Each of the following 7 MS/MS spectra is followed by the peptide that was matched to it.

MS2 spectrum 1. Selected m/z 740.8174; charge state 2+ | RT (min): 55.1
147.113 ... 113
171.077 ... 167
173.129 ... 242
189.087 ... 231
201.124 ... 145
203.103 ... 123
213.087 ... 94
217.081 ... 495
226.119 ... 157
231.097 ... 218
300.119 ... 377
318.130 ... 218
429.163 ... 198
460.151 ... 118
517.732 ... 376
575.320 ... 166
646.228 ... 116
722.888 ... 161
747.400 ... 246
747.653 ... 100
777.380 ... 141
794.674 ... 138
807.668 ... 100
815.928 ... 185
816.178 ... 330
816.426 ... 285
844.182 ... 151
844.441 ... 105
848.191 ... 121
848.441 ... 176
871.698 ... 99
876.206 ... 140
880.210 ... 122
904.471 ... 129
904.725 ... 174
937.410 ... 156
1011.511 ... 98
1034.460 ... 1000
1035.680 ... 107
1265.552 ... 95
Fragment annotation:
y1 +K 147.113
y4 +WIE 575.320
y6 +SD 777.380
y7 +C[+57.0215] 937.410
y8 +P 1034.460
y8 2+ 517.732
b2 +SE 217.081
b3 +T 318.130
b3-H2O 300.119
b4-H2O 429.163
a2 189.087
int ET-CO 203.103
int ET-H2O 213.087
int ET 231.097
int PC[+57.0215]SD 460.151
int PC[+57.0215]SDW 646.228
Possible peptides:
* SETEPC[+57.0215]SDWIEK, 99%
Mass error: +1.0 ppm
Protein: Golgi to ER traffic protein 4 homolog (LOC113492173, A0A7E5VAL3)

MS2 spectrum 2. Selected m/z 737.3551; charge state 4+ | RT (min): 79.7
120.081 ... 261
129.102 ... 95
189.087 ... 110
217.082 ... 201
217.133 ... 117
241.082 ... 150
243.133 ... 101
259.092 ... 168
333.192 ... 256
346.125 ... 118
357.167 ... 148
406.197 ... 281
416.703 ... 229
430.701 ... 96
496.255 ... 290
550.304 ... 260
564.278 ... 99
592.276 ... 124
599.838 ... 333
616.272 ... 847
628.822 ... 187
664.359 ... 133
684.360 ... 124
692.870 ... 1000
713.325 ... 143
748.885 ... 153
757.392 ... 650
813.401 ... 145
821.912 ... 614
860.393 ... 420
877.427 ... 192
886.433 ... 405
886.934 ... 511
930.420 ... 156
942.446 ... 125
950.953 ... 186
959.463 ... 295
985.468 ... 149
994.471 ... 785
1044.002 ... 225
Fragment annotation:
y9 2+ 550.304
y10 2+ +V 599.838
y11 2+ +E 664.359
y12 2+ +G 692.870
y13 2+ +E 757.392
y14 2+ +E 821.912
y15 2+ +E 886.433
y16 2+ +E 950.953
y17 2+ +S 994.471
y18 2+ +V 1044.002
b5 616.272
b6 +P 713.325
b7 +F 860.393
b8 +V 959.463
y1-H2O 129.102
y12-NH3 2+ 684.360
y13-NH3 2+ 748.885
y14-NH3 2+ 813.401
y15-H2O 2+ 877.427
y17-H2O 2+ 985.468
a2 217.133
int SE-CO 189.087
int SE 217.082
int EE-H2O 241.082
int EE 259.092
int SEE 346.125
immonium F 120.081
y15 2+ isotope 886.934
Possible peptides:
* FPEQNPFVSEEEEGEVASVGYRYRK, 90%
* PFEQNPFVSEEEEGEVASVGYRYRK, 5%
The peaks leave doubt about the order of one residue pair.
Mass error: +2.8 ppm
Protein: Eukaryotic translation initiation factor 3 subunit D (LOC113492047, A0A7E5VA16)

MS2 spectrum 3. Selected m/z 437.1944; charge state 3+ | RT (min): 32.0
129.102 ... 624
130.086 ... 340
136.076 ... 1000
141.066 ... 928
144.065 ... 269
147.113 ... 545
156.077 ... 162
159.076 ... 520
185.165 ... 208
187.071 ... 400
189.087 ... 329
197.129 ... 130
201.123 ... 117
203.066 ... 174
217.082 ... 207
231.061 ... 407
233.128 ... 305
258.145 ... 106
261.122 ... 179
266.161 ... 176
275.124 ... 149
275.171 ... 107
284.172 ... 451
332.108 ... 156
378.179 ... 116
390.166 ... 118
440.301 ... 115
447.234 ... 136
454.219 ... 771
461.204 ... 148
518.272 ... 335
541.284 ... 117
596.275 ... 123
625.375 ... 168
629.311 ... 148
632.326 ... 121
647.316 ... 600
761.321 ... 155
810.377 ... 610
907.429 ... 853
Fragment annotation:
y1 +K 147.113
y2 +H 284.172
y3 +Y 447.234
y4 +A 518.272
y5 +E 647.316
y6 +Y 810.377
y7 +P 907.429
y7 2+ 454.219
b2 +AD 187.071
y1-H2O 129.102
y1-NH3 130.086
y2-H2O 266.161
a2 159.076
int DT-CO 189.087
int DD-CO 203.066
int DT 217.082
int DD 231.061
int PY-CO 233.128
int PY 261.122
int DDT 332.108
int PYE 390.166
int PYEA 461.204
int PYEAYH 761.321
immonium Y 136.076
Possible peptides:
* ADDTPYEAYHK, 99%
Mass error: -0.7 ppm
Protein: Conserved oligomeric Golgi complex subunit 3 (LOC113496363, A0A7E5VSN1)

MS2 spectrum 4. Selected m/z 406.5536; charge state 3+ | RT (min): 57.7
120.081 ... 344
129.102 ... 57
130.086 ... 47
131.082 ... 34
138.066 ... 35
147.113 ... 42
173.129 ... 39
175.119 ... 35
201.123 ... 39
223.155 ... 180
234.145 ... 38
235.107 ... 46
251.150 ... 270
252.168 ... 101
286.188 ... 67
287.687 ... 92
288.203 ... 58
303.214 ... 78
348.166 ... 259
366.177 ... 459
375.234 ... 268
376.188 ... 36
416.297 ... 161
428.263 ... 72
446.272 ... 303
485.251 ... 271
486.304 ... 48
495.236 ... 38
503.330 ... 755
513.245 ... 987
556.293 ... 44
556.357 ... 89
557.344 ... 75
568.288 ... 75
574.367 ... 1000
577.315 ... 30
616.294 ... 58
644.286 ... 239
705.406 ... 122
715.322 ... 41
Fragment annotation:
y1 +K 147.113
y2 +R 303.214
y3 +I 416.297
y4 +S 503.330
y4 2+ 252.168
y5 +A 574.367
y5 2+ 287.687
y6 +M 705.406
b2 +HL 251.150
b3 +D 366.177
b4 +F 513.245
b5 +M 644.286
b6 +A 715.322
y1-H2O 129.102
y1-NH3 130.086
y2-NH3 286.188
y4-NH3 486.304
y5-H2O 556.357
y5-NH3 557.344
b3-H2O 348.166
b4-H2O 495.236
a2 223.155
a4 485.251
a5 616.294
int SI-CO 173.129
int SI 201.123
int LDF 376.188
int ASIR 428.263
immonium F 120.081
Possible peptides:
* HLDFMASIRK, 99%
Mass error: +0.3 ppm
Protein: Kinesin light chain (LOC113503845, A0A7E5WLX2)

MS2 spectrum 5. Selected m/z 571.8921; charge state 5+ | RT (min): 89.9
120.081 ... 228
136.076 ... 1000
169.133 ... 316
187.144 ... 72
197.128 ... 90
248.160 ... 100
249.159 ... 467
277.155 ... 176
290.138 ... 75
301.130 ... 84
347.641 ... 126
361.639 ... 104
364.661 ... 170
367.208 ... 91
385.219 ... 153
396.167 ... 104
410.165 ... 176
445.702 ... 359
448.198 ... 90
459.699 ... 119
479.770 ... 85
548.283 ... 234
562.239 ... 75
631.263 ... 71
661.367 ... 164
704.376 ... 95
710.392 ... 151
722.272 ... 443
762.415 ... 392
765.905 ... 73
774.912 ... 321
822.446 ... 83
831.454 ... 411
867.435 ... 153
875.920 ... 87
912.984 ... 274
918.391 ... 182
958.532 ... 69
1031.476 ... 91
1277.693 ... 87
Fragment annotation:
y2 +TK 248.160
y3 +H 385.219
y4 +Y 548.283
y5 +I 661.367
y6 +T 762.415
y8 +PV 958.532
y8 2+ 479.770
y12 2+ 710.392
y13 2+ +E 774.912
y14 2+ +L 831.454
y15 2+ +Y 912.984
b3 +YFH 448.198
b4 +N 562.239
b5 +C[+57.0215] 722.272
b5 2+ 361.639
b6 2+ +P 410.165
b7 +V 918.391
b7 2+ 459.699
b8 +I 1031.476
b14 2+ 875.920
y3-H2O 367.208
y13-H2O 2+ 765.905
y14-H2O 2+ 822.446
int PV-CO 169.133
int PV 197.128
int IY-CO 249.159
int IY 277.155
int YH 301.130
immonium F 120.081
immonium Y 136.076
Possible peptides:
* YFHNC[+57.0215]PVIYLEGRTFPVTIYHTK, 99%
Mass error: -0.8 ppm
Protein: RNA helicase (LOC113501367, A0A7E5WDN9)

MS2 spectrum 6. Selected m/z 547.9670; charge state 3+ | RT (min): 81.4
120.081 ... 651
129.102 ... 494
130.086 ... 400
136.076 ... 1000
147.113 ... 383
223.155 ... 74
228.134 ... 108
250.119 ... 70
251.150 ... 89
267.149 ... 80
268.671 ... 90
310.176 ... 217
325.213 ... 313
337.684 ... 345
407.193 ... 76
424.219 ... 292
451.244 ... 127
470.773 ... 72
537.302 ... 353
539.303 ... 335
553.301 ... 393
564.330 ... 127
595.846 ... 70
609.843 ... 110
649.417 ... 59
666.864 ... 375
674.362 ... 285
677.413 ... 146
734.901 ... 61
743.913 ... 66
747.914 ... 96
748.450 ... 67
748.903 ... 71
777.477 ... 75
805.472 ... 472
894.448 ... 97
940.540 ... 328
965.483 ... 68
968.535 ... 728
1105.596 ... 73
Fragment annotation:
y1 +K 147.113
y2 +Y 310.176
y3 +N 424.219
y4 +I 537.302
y5 +H 674.362
y5 2+ 337.684
y7 +GY 894.448
y8 +A 965.483
y12 2+ 747.914
b3 +FFR 451.244
b4 +L 564.330
b5 +L 677.413
b6 +A 748.450
b7 +G 805.472
b8 +Y 968.535
b9 +H 1105.596
b9 2+ 553.301
b10 2+ +I 609.843
b11 2+ +N 666.864
y1-H2O 129.102
y1-NH3 130.086
y3-NH3 407.193
a2 267.149
a5 649.417
a7 777.477
a8 940.540
int HI-CO 223.155
int IN 228.134
int HI 251.150
immonium F 120.081
immonium Y 136.076
Possible peptides:
* FFRLLAGYHINYK, 99%
Mass error: -2.2 ppm
Protein: Chromodomain-helicase-DNA-binding protein Mi-2 homolog isoform X1 (LOC113504594, A0A7E5WPT3)

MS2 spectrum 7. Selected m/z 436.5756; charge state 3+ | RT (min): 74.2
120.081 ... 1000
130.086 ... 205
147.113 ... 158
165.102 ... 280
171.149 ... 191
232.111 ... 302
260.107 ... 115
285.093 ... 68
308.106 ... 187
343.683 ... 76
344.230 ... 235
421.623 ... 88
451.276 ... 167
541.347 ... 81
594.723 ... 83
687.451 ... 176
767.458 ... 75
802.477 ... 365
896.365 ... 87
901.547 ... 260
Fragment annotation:
y1 +K 147.113
y6 687.451
y6 2+ 344.230
y7 +D 802.477
y8 +V 901.547
y8 2+ 451.276
b2 +FC[+57.0215] 308.106
y1-NH3 130.086
int C[+57.0215]V-CO 232.111
int C[+57.0215]V 260.107
immonium F 120.081
Possible peptides:
* FC[+57.0215]VVDLRTGLK, 99%
Mass error: -1.4 ppm
Protein: Protein ELYS isoform X1 (LOC113497343, A0A7E5VWF4)

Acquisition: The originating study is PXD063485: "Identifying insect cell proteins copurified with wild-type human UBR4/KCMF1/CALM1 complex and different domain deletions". The sample comes from Trichoplusia ni. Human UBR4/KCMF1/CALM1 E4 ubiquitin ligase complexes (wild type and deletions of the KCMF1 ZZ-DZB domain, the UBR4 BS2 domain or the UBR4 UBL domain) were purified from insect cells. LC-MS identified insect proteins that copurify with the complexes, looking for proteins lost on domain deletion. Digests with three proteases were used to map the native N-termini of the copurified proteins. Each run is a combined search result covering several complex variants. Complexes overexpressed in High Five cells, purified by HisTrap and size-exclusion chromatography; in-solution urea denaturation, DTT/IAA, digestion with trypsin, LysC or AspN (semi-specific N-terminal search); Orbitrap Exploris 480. Sample conditions: strain: High Five cells; material: purified recombinant human UBR4/KCMF1/CALM1 complex with copurified insect proteins; extract: HisTrap affinity and size-exclusion purification. Proteolytic enzyme: trypsin. Measured on Orbitrap Exploris 480 (HCD).